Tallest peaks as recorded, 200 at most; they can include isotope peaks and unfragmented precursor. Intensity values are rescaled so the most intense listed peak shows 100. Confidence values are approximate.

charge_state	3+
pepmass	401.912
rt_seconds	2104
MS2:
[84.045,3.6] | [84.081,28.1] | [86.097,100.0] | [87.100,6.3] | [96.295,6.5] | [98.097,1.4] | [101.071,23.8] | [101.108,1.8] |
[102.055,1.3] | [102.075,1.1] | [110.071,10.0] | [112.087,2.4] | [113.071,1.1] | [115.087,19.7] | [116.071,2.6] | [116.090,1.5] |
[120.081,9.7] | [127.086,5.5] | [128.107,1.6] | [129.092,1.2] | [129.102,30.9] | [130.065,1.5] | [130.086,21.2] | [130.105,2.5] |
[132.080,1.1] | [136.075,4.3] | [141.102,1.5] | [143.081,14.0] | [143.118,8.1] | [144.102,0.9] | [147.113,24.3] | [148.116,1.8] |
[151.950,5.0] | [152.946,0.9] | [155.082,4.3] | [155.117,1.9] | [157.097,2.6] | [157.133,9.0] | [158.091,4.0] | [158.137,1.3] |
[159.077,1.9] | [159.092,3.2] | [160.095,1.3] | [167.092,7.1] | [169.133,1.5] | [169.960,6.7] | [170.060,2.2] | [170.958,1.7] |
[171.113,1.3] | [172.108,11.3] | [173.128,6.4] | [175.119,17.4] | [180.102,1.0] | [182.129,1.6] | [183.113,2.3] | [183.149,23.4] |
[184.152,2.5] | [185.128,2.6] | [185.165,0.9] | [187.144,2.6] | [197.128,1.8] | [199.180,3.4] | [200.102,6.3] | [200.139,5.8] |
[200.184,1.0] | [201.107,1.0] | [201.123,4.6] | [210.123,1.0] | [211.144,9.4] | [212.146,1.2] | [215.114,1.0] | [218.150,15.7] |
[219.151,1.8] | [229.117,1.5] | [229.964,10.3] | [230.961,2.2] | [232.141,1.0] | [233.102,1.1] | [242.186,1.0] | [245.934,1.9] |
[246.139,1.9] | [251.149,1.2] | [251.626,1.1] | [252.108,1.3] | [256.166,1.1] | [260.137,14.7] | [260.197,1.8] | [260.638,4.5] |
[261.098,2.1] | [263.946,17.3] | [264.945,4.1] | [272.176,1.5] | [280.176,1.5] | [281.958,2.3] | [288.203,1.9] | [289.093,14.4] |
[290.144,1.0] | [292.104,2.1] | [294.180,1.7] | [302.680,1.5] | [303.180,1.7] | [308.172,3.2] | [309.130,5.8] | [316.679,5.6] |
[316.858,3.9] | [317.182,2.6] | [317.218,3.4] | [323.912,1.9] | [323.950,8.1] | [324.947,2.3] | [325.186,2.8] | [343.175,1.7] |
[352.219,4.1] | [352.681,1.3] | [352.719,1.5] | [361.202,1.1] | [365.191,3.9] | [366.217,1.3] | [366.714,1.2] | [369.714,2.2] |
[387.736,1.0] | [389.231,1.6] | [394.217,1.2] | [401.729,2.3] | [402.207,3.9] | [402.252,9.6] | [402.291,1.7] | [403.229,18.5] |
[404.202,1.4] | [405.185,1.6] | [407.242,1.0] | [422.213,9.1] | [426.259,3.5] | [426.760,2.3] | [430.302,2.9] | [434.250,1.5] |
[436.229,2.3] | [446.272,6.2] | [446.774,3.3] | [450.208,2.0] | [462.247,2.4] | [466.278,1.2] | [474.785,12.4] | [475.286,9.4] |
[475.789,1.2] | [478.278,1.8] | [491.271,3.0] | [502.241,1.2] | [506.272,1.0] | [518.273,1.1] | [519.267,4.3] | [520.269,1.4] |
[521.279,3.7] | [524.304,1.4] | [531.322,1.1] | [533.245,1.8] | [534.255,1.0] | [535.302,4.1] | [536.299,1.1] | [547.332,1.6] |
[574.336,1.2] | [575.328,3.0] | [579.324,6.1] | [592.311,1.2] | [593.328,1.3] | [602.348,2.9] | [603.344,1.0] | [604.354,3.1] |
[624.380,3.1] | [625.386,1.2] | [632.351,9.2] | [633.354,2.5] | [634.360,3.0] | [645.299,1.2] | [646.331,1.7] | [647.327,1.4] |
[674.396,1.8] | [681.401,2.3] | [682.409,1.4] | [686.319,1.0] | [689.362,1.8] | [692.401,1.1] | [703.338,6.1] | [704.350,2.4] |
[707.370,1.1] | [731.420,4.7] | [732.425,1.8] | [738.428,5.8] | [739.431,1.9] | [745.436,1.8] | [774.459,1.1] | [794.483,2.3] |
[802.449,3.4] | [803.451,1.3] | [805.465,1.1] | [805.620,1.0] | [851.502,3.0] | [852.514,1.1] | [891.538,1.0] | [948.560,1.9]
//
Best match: AALPLNH[Carbamidomethyl]LVAK
Chance of being right: 90%
Modifications: carbamidomethylation on H7
Molecular formula: C55H94N16O14
Theoretical neutral mass: 1202.7135 Da
Bond coverage: 9 of 10
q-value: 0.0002
Observed mass: 1202.714 Da
Peak labels:
y1 +K	147.113
y2 +A	218.150
y3 +V	317.218
y4 +L	430.302
y5 +H[Carbamidomethyl]	624.380
y6 +N	738.428
y6^2+	369.714
y7 +L	851.502
y7^2+	426.259
y8 +P	948.560
y8^2+	474.785
y8^3+	316.858
y9^2+ +L	531.322
b2 +AA	143.081
b3 +L	256.166
y1-18	129.102
y1-17	130.086
y2-18	200.139
y2-17	201.123
y6-17^2+	361.202
a2	115.087
internal PLN	325.186
internal H[Carbamidomethyl]LV	407.242
internal LNH[Carbamidomethyl]	422.213
internal H[Carbamidomethyl]LVA	478.278
internal PLNH[Carbamidomethyl]	519.267
internal NH[Carbamidomethyl]LV	521.279
internal PLNH[Carbamidomethyl]L	632.351
internal PLNH[Carbamidomethyl]LV	731.420
imm K-17	84.081
imm L/I	86.097
imm K	101.108
imm H	110.071
imm L/I M+1	87.100
a2 M+1	116.090
y1-18 M+1	130.105
y1 M+1	148.116
y2 M+1	219.151
y7^2+ M+1	426.760
y8^2+ M+1	475.286
y8^2+ M+2	475.789
internal PLNH[Carbamidomethyl] M+1	520.269
y5 M+1	625.386
internal PLNH[Carbamidomethyl]L M+1	633.354
internal PLNH[Carbamidomethyl]LV M+1	732.425
y6 M+1	739.431

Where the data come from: The sample derives from Escherichia coli. The peptides come from proteins digested with trypsin. Spectra were recorded on Q Exactive using HCD fragmentation.